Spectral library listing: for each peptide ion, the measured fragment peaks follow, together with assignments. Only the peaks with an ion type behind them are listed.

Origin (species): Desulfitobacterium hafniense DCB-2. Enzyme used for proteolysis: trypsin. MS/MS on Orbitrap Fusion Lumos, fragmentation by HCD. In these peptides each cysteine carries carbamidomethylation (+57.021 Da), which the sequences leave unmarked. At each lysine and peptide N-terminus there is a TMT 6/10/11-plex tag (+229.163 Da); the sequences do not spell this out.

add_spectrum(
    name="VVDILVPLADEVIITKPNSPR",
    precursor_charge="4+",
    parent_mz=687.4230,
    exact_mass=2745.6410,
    mz=[175.120,183.150,187.072,211.145,230.171,245.078,255.146,272.173,282.183,300.157,301.245,316.115,329.240,344.147,397.210,415.184,428.310,429.200,459.315,464.285,514.809,526.253,543.337,553.276,570.302,571.351,625.322,627.036,627.893,628.427,656.421,677.428,732.944,741.511,741.949,769.506,799.463,834.982,840.580,868.575,891.524,927.562,931.046,940.050,1011.584,1028.610,1124.669,1141.694,1237.753,1254.778,1353.846,1482.888,1597.915,1668.953],
    y=[2,35,4,20,14,6,3,5,10,3,4,8,9,5,15,7,7,3,2,4,8,12,88,3,26,14,10,2,22,5,95,12,4,7,18,100,19,41,3,36,17,9,2,46,4,25,4,28,3,24,7,4,3,4],
    assignment=["y1","int(PL-CO)","int(AD)","int(PL)","cleaved tag","int(DE)","y2-NH3","y2","int(PLA)","int(LAD)","a1","int(ADE)","b1","int(DEV)","int(PLAD)","int(ADEV)","b2","int(LADE)","int(TK)","y6^2","y7^2","int(PLADE)","b3","y5-NH3","y5","y8^2","int(PLADEV)","y15^3","y9^2","a4","b4","y10^2","y11-H2O^2","a5","y11^2","b5","y12^2","y13^2","a6","b6","y14^2","y6","y15-H2O^2","y15^2","y7-NH3","y7","y8-NH3","y8","y9-NH3","y9","y10","y11","y12","y13"]
)
Match probability: 0.99

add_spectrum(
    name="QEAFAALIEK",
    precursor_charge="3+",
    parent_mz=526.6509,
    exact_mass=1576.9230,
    mz=[120.081,157.134,185.130,199.182,215.140,219.114,227.177,230.172,243.135,244.159,309.707,330.236,358.231,376.279,459.280,487.275,487.311,505.322,530.318,540.303,558.313,618.407,677.388,687.372,705.382,731.492,748.425,776.420,802.530,819.463,847.458,932.548,960.543],
    y=[16,3,1,7,3,1,2,15,2,1,1,2,8,45,3,21,10,100,4,1,49,50,8,1,58,10,5,62,3,5,58,2,9],
    assignment=["imm(F)","int(AL-CO)","int(AL)","int(LI-CO)","int(IE-CO)","int(AF)","int(LI)","cleaved tag","int(IE)","y2-H2O^2","y3^2","a1","b1","y1","a2","b2","y2-H2O","y2","a3","b3-H2O","b3","y3","a4","b4-H2O","b4","y4","a5","b5","y5","a6","b6","a7","b7"]
)
Match probability: 0.99

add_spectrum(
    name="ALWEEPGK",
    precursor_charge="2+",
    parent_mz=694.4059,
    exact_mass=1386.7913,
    mz=[159.092,230.171,272.177,273.213,300.172,301.208,316.130,376.277,386.298,414.293,433.299,530.352,572.378,600.373,641.385,659.396,701.421,729.416,770.428,788.438,830.464,858.459,955.513,974.518,1012.533,1087.603],
    y=[5,100,2,26,3,53,3,26,15,47,8,97,12,20,11,21,11,40,5,18,15,39,2,24,2,15],
    assignment=["imm(W)","cleaved tag","int(LW-CO)","a1","int(LW)","b1","int(WE)","y1","a2","b2","y2","y3","a3","b3","y4-H2O","y4","a4","b4","y5-H2O","y5","a5","b5","b6","y6","b7","y7"]
)
Match probability: 0.99

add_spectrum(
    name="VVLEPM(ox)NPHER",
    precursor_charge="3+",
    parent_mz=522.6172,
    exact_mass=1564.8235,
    mz=[102.055,110.072,175.120,207.125,221.115,230.171,235.120,245.097,267.110,269.641,287.136,301.246,304.163,329.240,359.140,400.314,416.709,424.196,428.310,441.222,448.708,513.398,520.265,538.276,541.394,635.293,642.442,652.319,652.425,670.437,735.356,799.355,832.410,896.408],
    y=[18,13,39,5,6,23,14,9,6,10,3,9,16,44,6,9,8,7,95,16,8,5,3,71,71,8,15,33,4,100,15,6,19,7],
    assignment=["imm(E)","imm(H)","y1","int(PH-CO)","y3^2","cleaved tag","int(PH)","int(PM(ox))","int(HE)","y4^2","y2-NH3","a1","y2","b1","int(PM(ox)N)","a2","y7-CH4SO^2","y3-NH3","b2","y3","y7^2","a3","y4-H2O","y4","b3","y5-NH3","a4","y5","b4-H2O","b4","y6-CH4SO","y6","y7-CH4SO","y7"]
)
Match probability: 0.99